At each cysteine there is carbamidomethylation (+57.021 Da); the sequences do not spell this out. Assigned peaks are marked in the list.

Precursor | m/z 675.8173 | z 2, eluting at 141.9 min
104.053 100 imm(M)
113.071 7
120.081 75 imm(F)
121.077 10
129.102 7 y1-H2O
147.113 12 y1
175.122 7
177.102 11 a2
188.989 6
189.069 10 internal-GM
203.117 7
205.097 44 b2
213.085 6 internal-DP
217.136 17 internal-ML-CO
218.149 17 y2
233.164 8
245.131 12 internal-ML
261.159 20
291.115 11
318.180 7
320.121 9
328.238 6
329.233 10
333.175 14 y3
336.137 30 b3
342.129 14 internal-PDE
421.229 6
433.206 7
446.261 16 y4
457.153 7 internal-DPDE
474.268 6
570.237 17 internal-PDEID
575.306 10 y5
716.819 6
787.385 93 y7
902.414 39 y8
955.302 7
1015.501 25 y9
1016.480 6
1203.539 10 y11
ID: FGMLDPDEIDAK
Reliability: confident, 99%
Runners-up: none in contention
PTMs: none
Error: +2.0 ppm
Intensity explained: 80%
Bond coverage: 10 of 11
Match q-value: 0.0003
Protein: Peroxiredoxin (PHYPA_025399, A9S0X9)
Location: 109-120
Residues whose order the peaks leave open: P6-D7

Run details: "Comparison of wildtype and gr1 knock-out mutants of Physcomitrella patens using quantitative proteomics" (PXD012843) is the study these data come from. The sample was sourced from Physcomitrium patens. Recorded for this sample: material: protonema; treatment: high light; time: 1 h; mixed genotypes: wild type background (plastid roGFP2 sensor line) and gr1 knockout. Proteins were subjected to digestion with trypsin. MS2 spectra: HCD, acquired on Q Exactive.